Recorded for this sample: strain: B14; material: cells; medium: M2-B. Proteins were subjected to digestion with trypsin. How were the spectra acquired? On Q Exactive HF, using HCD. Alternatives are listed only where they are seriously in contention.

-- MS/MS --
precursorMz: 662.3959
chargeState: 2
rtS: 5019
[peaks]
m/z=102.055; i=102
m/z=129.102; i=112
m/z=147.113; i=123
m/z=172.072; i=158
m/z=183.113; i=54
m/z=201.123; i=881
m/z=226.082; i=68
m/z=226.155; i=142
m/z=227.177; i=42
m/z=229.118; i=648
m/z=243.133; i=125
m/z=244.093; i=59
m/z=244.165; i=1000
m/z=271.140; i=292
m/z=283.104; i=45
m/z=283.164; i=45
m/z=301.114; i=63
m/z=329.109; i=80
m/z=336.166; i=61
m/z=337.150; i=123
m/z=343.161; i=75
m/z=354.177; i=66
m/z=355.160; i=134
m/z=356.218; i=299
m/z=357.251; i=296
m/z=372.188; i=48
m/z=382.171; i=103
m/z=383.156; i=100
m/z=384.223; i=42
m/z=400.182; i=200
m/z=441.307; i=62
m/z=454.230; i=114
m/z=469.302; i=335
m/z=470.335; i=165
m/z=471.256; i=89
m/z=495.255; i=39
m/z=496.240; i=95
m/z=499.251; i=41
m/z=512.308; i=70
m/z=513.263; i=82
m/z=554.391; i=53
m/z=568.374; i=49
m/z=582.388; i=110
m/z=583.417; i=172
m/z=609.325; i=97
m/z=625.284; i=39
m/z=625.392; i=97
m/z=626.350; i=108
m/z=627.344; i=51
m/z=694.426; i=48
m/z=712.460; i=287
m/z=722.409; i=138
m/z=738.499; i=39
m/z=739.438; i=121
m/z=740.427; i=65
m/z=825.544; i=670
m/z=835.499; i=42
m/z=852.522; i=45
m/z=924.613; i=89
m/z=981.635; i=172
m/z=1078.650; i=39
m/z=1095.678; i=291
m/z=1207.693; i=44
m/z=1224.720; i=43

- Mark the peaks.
  147.113	y1 +K
244.165	y2 +P
357.251	y3 +L
470.335	y4 +L
583.417	y5 +I
712.460	y6 +E
825.544	y7 +L
924.613	y8 +V
981.635	y9 +G
1095.678	y10 +N
1224.720	y11 +E
229.118	b2 +VE
343.161	b3 +N
400.182	b4 +G
499.251	b5 +V
129.102	y1-18
226.155	y2-18
1078.650	y10-17
1207.693	y11-17
382.171	b4-18
383.156	b4-17
201.123	a2
372.188	a4
471.256	a5
172.072	int(NG)
226.082	int(EN-18)
227.177	int(IL)
243.133	int(LE)
244.093	int(EN)
271.140	int(NGV)
283.104	int(ENG-18)
301.114	int(ENG)
356.218	int(LEI)
384.223	int(NGVL)
469.302	int(LEIL)
102.055	imm E

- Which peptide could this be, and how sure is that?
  {"VENGVLEILLPK": "99%"}

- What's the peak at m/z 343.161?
  At m/z 343.161: b3, corresponding to the first 3 residues (VEN), charge 1+.